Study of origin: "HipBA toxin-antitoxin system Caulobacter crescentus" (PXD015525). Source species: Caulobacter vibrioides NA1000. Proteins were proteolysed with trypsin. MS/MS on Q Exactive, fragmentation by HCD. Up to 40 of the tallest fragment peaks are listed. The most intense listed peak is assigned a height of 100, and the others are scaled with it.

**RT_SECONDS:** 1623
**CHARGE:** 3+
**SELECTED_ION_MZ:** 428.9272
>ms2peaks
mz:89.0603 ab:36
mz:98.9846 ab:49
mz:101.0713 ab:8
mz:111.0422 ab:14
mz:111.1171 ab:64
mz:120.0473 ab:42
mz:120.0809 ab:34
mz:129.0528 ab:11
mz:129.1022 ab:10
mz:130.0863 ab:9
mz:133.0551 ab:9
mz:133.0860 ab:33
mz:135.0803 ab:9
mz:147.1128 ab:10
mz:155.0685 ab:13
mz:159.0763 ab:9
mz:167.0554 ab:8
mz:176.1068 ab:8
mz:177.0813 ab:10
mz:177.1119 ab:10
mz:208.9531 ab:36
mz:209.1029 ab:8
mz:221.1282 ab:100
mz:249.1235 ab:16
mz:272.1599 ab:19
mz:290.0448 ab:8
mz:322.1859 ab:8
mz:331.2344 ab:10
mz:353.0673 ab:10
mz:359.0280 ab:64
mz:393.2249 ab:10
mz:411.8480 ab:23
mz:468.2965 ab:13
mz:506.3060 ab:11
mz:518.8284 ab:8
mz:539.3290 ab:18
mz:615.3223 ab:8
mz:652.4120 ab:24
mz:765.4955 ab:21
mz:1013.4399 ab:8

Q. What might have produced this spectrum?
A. TFTGLLLAHAIK
Match confidence: 99%

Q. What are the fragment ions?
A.
a2 221.1282
F immonium 120.0809
y6 652.4120
y7 765.4955
internal TGL 272.1599
y5 539.3290
b2 249.1235
y4 468.2965
internal LAHA 393.2249
y1 147.1128
y3 331.2344
y1-H2O 129.1022
y1-NH3 130.0863
internal LAH 322.1859
y10++ 518.8284

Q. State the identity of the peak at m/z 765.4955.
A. The signal at m/z 765.4955 is annotated y7: the last 7 residues (LLAHAIK), charge 1+.

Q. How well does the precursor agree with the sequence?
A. Calc. m/z 428.9273, error -0.3 ppm.

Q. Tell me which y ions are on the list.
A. y1, y3, y4, y5, y6, y7 and y10.